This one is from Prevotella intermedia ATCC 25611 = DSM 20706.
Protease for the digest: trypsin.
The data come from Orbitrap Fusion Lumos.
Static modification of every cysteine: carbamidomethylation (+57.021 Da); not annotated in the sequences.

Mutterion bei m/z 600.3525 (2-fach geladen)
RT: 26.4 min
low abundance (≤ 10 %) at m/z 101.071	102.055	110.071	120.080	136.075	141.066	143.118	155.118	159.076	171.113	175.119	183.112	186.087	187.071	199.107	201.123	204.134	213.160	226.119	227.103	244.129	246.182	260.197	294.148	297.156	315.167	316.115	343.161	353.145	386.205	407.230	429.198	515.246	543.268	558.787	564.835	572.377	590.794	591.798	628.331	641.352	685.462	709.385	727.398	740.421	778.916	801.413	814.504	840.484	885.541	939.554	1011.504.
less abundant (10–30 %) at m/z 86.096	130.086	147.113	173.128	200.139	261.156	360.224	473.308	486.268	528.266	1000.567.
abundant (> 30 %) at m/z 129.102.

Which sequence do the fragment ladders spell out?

Neutral mass 1198.690 Da (precursor m/z 600.3525, 2+).

Reading from the C-terminal end, the y series starts at water plus a proton (19.018):
y1 147.113: +128.095 = K
y2 261.156: +114.043 = N
y3 360.224: +99.068 = V
y4 473.308: +113.084 = L/I
y5 572.377: +99.069 = V
y6 685.462: +113.085 = L/I
y7 814.504: +129.042 = E
y8 885.541: +71.037 = A
y9 1000.567: +115.026 = D
Subtract the last y ion from the whole peptide (MH+): 199.13 = a gap (could be A + K, in either order)

Beginning at a proton (1.007), read the b ions from the N-terminus:
b2 200.139: +199.132 = a gap (could be A + K, in either order)
b3 315.167: +115.028 = D
b4 386.205: +71.038 = A
b5 515.246: +129.041 = E
b6 628.331: +113.085 = L/I
b7 727.398: +99.067 = V
b8 840.484: +113.086 = L/I
b9 939.554: +99.070 = V
Last b ion to whole peptide (MH+, less water): 242.13 = a gap (could be E + L/I, or K + N, in either order)

That gives [gap 199.132]DAELVLVNK; these steps do not settle the rest. Each L may be isoleucine.

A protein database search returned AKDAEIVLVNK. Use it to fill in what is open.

AK weighs 199.132, for the gap of 199.132.
Peptide mass: 1198.692 Da (calculated).

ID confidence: very strong
Peak assignments:
mz,ion
86.096,imm. L/I
102.055,imm. E
129.102,y1-H2O
130.086,y1-NH3
147.113,y1
159.076,int DA-CO
183.112,b2-NH3
187.071,int DA
200.139,b2
213.160,int IV
244.129,y2-NH3
261.156,y2
297.156,b3-H2O
315.167,b3
316.115,int DAE
360.224,y3
386.205,b4
429.198,int DAEI
473.308,y4
515.246,b5
564.835,y10++
572.377,y5
628.331,b6
685.462,y6
709.385,b7-H2O
727.398,b7
814.504,y7
840.484,b8
885.541,y8
939.554,b9
1000.567,y9